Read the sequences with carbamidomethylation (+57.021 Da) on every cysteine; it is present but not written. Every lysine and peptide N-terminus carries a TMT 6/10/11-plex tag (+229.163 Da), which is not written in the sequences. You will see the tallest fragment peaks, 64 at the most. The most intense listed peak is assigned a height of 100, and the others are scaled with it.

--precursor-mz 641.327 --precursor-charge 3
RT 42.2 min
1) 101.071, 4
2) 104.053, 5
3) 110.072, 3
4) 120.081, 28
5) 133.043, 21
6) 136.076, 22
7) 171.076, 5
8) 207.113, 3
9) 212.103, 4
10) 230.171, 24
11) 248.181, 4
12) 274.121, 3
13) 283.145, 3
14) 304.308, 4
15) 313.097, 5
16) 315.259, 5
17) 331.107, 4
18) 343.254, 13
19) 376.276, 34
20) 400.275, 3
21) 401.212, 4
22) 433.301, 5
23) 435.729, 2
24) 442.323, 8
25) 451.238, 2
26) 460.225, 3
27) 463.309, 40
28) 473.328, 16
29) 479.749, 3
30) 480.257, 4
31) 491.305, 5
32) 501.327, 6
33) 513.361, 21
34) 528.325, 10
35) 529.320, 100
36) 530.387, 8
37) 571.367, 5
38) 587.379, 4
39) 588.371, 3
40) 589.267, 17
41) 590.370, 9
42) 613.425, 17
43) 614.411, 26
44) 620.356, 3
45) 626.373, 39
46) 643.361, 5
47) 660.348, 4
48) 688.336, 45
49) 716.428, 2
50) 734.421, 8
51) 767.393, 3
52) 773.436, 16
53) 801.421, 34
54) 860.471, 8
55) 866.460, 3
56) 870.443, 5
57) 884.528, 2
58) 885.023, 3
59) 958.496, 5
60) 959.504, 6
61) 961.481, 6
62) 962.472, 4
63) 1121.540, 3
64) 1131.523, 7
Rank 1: DDEVICTSFYSK (very strong)
Calculated monoisotopic mass: 1920.9545 Da
Matched intensity: 48%
Backbone bonds with an ion: 9 of 11
Observed mass: 1920.959 Da
Order taken from the database: D1-D2, C6-T7
Peaks accounted for:
m/z 120.081: Imm-F
m/z 133.043: Imm-C(cam)
m/z 136.076: Imm-Y
m/z 230.171: cleaved tag
m/z 274.121: int. IC
m/z 376.276: y1
m/z 460.225: b2
m/z 463.309: y2
m/z 589.267: b3
m/z 626.373: y3
m/z 688.336: b4
m/z 773.436: y4
m/z 801.421: b5
m/z 860.471: y5
m/z 961.481: prec²⁺
m/z 1121.540: y7
m/z 1131.523: b8-H2O

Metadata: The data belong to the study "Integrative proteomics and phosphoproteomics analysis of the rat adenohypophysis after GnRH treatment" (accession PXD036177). organism=Rattus norvegicus. The sample: material: adenohypophysis; multiplexed conditions: negative control and GnRH (gonadorelin) treated. The proteins had been digested by trypsin. Mass spectrometer: Q Exactive HF. Fragmentation method: HCD.